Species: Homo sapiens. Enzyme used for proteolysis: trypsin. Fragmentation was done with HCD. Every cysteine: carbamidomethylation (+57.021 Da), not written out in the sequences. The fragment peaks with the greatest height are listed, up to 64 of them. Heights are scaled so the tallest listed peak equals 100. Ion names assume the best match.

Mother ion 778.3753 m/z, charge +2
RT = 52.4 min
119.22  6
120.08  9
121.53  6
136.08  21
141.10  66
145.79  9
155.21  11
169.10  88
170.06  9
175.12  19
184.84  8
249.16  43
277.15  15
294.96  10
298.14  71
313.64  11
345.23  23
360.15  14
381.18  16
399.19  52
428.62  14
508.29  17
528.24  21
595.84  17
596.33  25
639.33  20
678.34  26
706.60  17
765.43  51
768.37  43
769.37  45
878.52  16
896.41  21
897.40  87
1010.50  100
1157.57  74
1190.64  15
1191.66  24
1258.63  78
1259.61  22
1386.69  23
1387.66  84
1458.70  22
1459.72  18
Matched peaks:
120.08: imm(F)
136.08: imm(Y)
141.10: a2
169.10: b2
175.12: y1
298.14: b3
345.23: y3
381.18: b4-H2O
399.19: b4
508.29: y4
528.24: b5-H2O
639.33: y5
768.37: y6
769.37: p-H2O²⁺
897.40: y7
1010.50: y8
1157.57: y9
1258.63: y10
1387.66: y11
1458.70: y12
Candidate: PAETFLQ(deam)EMYGLR (0.99)
Theoretical neutral mass: 1554.7388 Da
Explained intensity: 69%
Protein match: Trafficking kinesin-binding protein 2 (TRAK2, O60296)
Residues: 807-819
Neutral mass: 1554.736 Da
Stretches of unproven order: G11-L12